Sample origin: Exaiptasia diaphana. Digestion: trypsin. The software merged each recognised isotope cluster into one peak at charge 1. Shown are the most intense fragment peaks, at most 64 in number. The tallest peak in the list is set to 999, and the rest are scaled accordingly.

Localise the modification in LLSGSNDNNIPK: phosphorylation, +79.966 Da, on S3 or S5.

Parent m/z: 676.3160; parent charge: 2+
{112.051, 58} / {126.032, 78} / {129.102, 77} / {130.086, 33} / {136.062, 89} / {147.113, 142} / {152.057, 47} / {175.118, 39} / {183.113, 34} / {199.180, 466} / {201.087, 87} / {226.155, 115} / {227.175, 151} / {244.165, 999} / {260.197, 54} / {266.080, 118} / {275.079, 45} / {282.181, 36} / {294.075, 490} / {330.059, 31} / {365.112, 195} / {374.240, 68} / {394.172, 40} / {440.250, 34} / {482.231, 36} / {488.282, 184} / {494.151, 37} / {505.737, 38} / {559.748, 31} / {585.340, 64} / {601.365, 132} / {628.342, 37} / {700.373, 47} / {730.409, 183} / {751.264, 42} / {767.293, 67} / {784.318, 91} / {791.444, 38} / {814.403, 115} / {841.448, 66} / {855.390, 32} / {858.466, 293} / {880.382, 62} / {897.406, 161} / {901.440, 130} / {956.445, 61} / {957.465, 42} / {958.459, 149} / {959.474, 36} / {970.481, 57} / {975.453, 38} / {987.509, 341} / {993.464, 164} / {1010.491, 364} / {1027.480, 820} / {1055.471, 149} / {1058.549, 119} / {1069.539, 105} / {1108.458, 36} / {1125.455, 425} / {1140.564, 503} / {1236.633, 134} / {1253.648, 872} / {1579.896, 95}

Ion evidence (b(3) at 394.172, y(8) at 901.440 and y(9) at 958.459) fits S3, not S5. The modification is placed on S3, which gives LLS[Phospho]GSNDNNIPK.

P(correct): 99%
Interpreted peaks: 129.102 y(1)-H2O, 130.086 y(1)-NH3, 147.113 y(1), 199.180 a(2), 226.155 y(2)-H2O, 227.175 b(2), 244.165 y(2), 394.172 b(3), 440.250 b(5)-H3PO4, 585.340 y(5), 700.373 y(6), 767.293 b(7), 814.403 y(7), 897.406 b(9)-H3PO4, 901.440 y(8), 958.459 y(9), 1010.491 b(10)-H3PO4, 1027.480 y(10)-H3PO4, 1108.458 b(10), 1125.455 y(10), 1140.564 y(11)-H3PO4